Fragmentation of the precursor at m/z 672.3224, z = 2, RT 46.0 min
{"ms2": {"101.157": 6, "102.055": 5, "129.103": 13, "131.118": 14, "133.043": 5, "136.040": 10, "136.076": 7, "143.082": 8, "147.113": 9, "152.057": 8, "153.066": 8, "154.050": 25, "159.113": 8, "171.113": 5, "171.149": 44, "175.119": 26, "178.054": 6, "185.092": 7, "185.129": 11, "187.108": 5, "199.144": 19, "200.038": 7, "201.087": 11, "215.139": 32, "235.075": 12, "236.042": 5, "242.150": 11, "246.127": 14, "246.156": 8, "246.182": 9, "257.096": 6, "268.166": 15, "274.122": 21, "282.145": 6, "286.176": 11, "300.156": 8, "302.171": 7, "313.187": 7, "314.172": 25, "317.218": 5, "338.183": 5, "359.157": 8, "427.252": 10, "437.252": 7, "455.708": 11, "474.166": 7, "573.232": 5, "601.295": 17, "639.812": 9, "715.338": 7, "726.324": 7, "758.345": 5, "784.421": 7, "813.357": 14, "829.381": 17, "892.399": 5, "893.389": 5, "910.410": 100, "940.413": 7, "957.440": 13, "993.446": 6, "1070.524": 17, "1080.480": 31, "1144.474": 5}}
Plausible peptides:
#1 IC[+57.0215]IQNNPEEAR - high
Formula: C54H90N18O20S | Monoisotopic mass: 1342.6299 Da | Intensity explained: 25% | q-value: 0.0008 | Measured neutral mass: 1342.630 Da | Residues the ladder does not order: I1-C2, P7-E9
Assigned peaks: 1080.480 b(9)-H2O; 175.119 y(1); 274.122 b(2); 601.295 y(5); 829.381 y(7); 1070.524 y(9); 246.127 a(2); 957.440 y(8); 246.156 y(2); 726.324 b(6)-NH3; 940.413 y(8)-NH3; 715.338 y(6); 133.043 imm(C(cam)); 102.055 imm(E)

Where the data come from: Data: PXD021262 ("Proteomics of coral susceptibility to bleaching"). Sample details: organism: Montipora capitata; material: coral tissue and skeletal matrix. The protein sample was treated with trypsin for digestion. Instrument: Q Exactive; fragmentation: HCD.